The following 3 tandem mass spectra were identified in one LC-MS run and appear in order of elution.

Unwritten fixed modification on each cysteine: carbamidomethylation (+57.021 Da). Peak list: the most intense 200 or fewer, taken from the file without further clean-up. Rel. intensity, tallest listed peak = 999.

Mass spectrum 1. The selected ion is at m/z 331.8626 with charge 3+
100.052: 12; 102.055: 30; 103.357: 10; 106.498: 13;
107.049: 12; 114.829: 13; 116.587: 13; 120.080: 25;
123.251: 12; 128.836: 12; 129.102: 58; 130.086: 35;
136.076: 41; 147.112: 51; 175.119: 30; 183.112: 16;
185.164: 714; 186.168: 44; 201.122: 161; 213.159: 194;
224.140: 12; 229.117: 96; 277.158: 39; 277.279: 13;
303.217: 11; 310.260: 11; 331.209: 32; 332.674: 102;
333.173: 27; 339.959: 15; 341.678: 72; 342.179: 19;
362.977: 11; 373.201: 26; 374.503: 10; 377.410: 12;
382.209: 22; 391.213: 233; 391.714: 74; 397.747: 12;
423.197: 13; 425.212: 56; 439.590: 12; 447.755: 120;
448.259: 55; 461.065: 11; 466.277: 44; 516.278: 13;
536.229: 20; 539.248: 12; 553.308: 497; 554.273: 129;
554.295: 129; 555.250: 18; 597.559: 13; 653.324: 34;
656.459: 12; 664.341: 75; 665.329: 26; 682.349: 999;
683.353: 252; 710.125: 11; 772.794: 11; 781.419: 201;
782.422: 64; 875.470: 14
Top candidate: VLVESYRK (0.99)
Mods: none
Precursor error: +0.5 ppm
Bonds covered: 6 of 7
What each peak is: y1 (147.112); y3 (466.277); y4 (553.308); y4^2 (277.158); y5 (682.349); y5^2 (341.678); y6 (781.419); y6^2 (391.213); y7^2 (447.755); b2 (213.159); y1-H2O (129.102); y1-NH3 (130.086); y5-H2O (664.341); y5-NH3 (665.329); y6-H2O^2 (382.209); a2 (185.164); VE-CO internal (201.122); VE internal (229.117); immonium E (102.055); immonium Y (136.076); a2 M+1 (186.168); y5^2 M+1 (342.179); y6^2 M+1 (391.714); y7^2 M+1 (448.259); y5 M+1 (683.353); y6 M+1 (782.422)

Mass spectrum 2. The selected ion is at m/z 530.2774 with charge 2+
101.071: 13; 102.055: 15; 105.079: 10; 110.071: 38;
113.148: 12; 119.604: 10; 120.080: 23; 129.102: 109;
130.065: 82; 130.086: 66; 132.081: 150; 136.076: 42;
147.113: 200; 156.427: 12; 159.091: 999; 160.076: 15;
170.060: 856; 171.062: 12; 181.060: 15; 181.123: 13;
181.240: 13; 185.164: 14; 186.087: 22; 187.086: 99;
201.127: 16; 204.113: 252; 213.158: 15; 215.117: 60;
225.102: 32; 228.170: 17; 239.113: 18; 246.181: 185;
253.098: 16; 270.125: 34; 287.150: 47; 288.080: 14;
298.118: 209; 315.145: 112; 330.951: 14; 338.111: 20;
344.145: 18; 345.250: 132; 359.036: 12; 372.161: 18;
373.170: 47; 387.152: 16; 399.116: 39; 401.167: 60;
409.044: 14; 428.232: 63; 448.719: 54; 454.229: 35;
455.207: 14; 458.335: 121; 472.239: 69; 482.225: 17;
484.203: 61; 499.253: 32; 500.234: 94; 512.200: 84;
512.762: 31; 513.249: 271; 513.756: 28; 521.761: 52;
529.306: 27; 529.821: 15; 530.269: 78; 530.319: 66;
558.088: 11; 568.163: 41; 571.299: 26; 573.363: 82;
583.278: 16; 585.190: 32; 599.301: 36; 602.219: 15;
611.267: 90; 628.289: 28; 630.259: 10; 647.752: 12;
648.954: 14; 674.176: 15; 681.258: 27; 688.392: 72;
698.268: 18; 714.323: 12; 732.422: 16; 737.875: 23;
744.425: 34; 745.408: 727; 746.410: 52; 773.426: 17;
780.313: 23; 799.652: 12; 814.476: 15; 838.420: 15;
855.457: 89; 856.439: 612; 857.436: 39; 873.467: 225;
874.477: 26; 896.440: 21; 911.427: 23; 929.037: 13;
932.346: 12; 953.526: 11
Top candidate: WQGN[Deamidated]DIVVK (0.99)
Mods: deamidation on N4
Precursor error: +0.6 ppm
Bonds covered: 8 of 8
What each peak is: y1 (147.113); y2 (246.181); y3 (345.250); y4 (458.335); y5 (573.363); y6 (688.392); y7 (745.408); y8 (873.467); b2 (315.145); b5 (602.219); y1-H2O (129.102); y1-NH3 (130.086); y2-H2O (228.170); y8-H2O (855.457); y8-NH3 (856.439); y8-H2O^2 (428.232); b2-NH3 (298.118); b5-NH3 (585.190); a2 (287.150); parent-NH3^2 (521.761); IV-CO internal (185.164); QG internal (186.087); IV internal (213.158); GN[Deamidated]D internal (288.080); N[Deamidated]DI internal (344.145); GN[Deamidated]DI internal (401.167); immonium Q (101.071); immonium W (159.091); y7 M+1 (746.410); y8-NH3 M+1 (857.436); y8 M+1 (874.477)

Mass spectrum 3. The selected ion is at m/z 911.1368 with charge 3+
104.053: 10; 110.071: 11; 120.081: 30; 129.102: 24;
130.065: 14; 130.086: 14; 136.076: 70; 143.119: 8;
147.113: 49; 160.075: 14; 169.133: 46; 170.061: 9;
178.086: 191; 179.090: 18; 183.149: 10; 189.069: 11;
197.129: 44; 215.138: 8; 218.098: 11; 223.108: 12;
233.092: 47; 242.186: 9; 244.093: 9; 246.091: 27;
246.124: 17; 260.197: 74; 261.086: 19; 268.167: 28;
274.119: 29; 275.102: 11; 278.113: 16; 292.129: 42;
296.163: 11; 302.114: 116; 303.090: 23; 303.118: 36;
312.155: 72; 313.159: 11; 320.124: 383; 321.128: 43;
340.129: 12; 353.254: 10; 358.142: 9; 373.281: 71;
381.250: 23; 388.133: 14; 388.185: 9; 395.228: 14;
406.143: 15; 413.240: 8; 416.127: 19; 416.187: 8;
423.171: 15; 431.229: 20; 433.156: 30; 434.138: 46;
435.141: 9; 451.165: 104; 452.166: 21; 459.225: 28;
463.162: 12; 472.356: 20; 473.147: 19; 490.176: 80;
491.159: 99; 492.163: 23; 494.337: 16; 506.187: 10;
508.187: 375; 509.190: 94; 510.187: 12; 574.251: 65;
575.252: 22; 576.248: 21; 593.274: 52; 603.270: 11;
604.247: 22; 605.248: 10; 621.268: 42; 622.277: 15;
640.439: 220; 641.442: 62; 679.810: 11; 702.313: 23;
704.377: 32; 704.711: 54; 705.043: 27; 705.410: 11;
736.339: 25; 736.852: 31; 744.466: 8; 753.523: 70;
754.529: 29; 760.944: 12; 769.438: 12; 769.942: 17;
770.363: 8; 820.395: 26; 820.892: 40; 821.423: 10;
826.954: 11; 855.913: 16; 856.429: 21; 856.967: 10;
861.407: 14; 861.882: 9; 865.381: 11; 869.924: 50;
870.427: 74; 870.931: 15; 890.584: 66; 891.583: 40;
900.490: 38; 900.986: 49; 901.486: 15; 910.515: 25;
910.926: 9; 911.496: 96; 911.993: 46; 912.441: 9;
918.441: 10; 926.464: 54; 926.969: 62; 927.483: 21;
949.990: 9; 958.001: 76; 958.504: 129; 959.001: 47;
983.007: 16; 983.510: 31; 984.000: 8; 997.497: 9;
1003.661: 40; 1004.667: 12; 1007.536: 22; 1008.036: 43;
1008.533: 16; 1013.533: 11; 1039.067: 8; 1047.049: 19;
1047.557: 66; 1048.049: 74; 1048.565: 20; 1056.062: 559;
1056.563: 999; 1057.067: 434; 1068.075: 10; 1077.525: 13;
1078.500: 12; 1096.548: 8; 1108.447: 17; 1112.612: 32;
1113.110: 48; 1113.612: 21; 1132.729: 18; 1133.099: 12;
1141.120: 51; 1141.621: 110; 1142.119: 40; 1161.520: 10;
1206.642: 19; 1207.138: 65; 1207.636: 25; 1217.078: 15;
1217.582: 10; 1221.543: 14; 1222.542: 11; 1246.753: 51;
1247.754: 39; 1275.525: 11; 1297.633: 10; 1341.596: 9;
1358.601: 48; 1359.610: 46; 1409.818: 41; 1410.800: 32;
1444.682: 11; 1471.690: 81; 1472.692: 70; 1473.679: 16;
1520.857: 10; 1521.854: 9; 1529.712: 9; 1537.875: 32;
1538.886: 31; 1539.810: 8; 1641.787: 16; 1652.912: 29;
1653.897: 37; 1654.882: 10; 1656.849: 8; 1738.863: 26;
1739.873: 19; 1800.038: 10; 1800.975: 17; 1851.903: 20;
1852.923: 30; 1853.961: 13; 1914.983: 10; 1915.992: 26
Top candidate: [Acetyl]-YNMGLPVDFDQYNELHLPAVILK (0.99)
Mods: acetylation on the N-terminus
Precursor error: +5.8 ppm
Bonds covered: 18 of 22
What each peak is: y1 (147.113); y2 (260.197); y3 (373.281); y6 (640.439); y7 (753.523); y8 (890.584); y9 (1003.661); y11 (1246.753); y12 (1409.818); y12^2 (705.410); y13 (1537.875); y13^2 (769.438); y14 (1652.912); y14^2 (826.954); y15^2 (900.490); y16 (1914.983); y16^2 (958.001); y17^2 (1007.536); y18^2 (1056.062); y19^2 (1112.612); y20^2 (1141.120); y21^2 (1206.642); b2 (320.124); b3 (451.165); b4 (508.187); b5 (621.268); y1-H2O (129.102); y1-NH3 (130.086); y2-H2O (242.186); y13-NH3 (1520.857); y18-H2O^2 (1047.049); y18-NH3^2 (1047.557); b2-H2O (302.114); b3-H2O (433.156); b3-NH3 (434.138); b4-H2O (490.176); b4-NH3 (491.159); b5-NH3 (604.247); a1 (178.086); a2 (292.129); a3 (423.171); a5 (593.274); PV-CO internal (169.133); MG internal (189.069); PV internal (197.129); NM-CO internal (218.098); DQ internal (244.093); NM internal (246.091); GLP internal (268.167); YN internal (278.113); PVD internal (312.155); LPAV internal (381.250); PVDF internal (459.225); PAVIL internal (494.337); DFDQ internal (506.187); PVDFD internal (574.251); PVDFDQ internal (702.313); immonium M (104.053); immonium H (110.071); immonium F (120.081); immonium Y (136.076); a1 M+1 (179.090); b2-H2O M+1 (303.118); PVD internal M+1 (313.159); b2 M+1 (321.128); b3-NH3 M+1 (435.141); b3 M+1 (452.166); b4-NH3 M+1 (492.163); b4 M+1 (509.190); PVDFD internal M+1 (575.252); b5-NH3 M+1 (605.248); b5 M+1 (622.277); y6 M+1 (641.442); y7 M+1 (754.529); y13^2 M+1 (769.942); y8 M+1 (891.583); y15^2 M+1 (900.986); y15^2 M+2 (901.486); y16^2 M+1 (958.504); y16^2 M+2 (959.001); y9 M+1 (1004.667); y17^2 M+1 (1008.036); y17^2 M+2 (1008.533); y18-NH3^2 M+1 (1048.049); y18^2 M+1 (1056.563); y18^2 M+2 (1057.067); y19^2 M+1 (1113.110); y19^2 M+2 (1113.612); y20^2 M+1 (1141.621); y20^2 M+2 (1142.119); y11 M+1 (1247.754); y13-NH3 M+1 (1521.854); y13 M+1 (1538.886)

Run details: Sample organism: Homo sapiens. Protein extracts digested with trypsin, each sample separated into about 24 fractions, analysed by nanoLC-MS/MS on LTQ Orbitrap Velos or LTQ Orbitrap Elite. The digesting enzyme was trypsin. The peptide ions were fragmented by HCD.